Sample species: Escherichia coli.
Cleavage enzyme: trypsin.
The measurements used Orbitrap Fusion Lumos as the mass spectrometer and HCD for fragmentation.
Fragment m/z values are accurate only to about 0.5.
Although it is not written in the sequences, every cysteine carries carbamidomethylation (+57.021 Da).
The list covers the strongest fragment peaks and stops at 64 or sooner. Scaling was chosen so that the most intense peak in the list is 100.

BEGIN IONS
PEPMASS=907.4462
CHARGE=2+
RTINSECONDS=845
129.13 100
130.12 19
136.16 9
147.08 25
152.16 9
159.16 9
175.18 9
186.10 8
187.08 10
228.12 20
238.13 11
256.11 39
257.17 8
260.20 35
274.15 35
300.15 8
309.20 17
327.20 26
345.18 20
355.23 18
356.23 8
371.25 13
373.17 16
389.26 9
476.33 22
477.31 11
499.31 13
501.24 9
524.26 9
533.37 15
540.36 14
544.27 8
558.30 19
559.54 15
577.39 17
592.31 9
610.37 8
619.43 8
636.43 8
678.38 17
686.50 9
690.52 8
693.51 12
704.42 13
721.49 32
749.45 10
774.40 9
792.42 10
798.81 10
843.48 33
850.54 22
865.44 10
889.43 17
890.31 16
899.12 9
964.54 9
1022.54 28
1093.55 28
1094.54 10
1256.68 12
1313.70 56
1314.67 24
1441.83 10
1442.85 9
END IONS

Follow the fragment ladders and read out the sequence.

The precursor appears at m/z 907.4462 with charge 2+; its neutral mass is 1812.878 Da.

Series: y; read from: C-terminus; start: water plus a proton (19.018):
y1 147.08: +128.06 = K/Q
y2 260.20: +113.12 = L/I
y3 389.26: +129.06 = E
y4 476.33: +87.07 = S
y5 577.39: +101.06 = T
y6 678.38: +100.99 = T
y7 749.45: +71.07 = A
y8 850.54: +101.09 = T
y10 1022.54: +172.00 = a gap that could be A + T, or D + G
y11 1093.55: +71.01 = A
y12 1256.68: +163.13 = Y
y13 1313.70: +57.02 = G
y14 1441.83: +128.13 = K/Q
From the final y ion to the full peptide (MH+): 372.06 = tentatively W + W

Here is the b series, read from the N-terminus and starting from a proton (1.007):
b(n) 187.08: +186.07 = a gap that could be W, or A + D, or E + G, or S + V
b(n) 274.15: +87.07 = S
b(n) 373.17: +99.02 = V
b(n) 501.24: +128.07 = K/Q
b(n) 558.30: +57.06 = G
b(n) 792.42: +234.12 = a gap that could be A + Y, or F + S, or H + P, or M(+15.99) + S
b(n) 964.54: +172.12 = a gap that could be A + T, or D + G

Partial sequence: {186.07}SV(K/Q)GYA{172.12}TATTSEL(K/Q). Read L as L or I.

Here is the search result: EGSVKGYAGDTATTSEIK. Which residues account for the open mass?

186.07 Da is EG, whose residues add up to 186.064.
172.12 Da is GD, whose residues add up to 172.048.
Peptide mass: 1812.874 Da (calculated).

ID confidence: firm
Annotated peaks: 129.13 -> y1-H2O | 136.16 -> Y immonium | 147.08 -> y1 | 159.16 -> a2 | 187.08 -> b2 | 256.11 -> b3-H2O | 260.20 -> y2 | 274.15 -> b3 | 345.18 -> a4 | 355.23 -> b4-H2O | 371.25 -> y3-H2O | 373.17 -> b4 | 389.26 -> y3 | 476.33 -> y4 | 501.24 -> b5 | 533.37 -> b11^2 | 540.36 -> b6-H2O | 558.30 -> b6 | 577.39 -> y5 | 619.43 -> b13^2 | 678.38 -> y6 | 704.42 -> b7-NH3 | 721.49 -> y14^2 or b7 | 749.45 -> y7 | 774.40 -> b8-H2O | 792.42 -> b8 | 850.54 -> y8 | 964.54 -> b10 | 1022.54 -> y10 | 1093.55 -> y11 | 1094.54 -> y11 M+1 | 1256.68 -> y12 | 1313.70 -> y13 | 1314.67 -> y13 M+1 | 1441.83 -> y14 | 1442.85 -> y14 M+1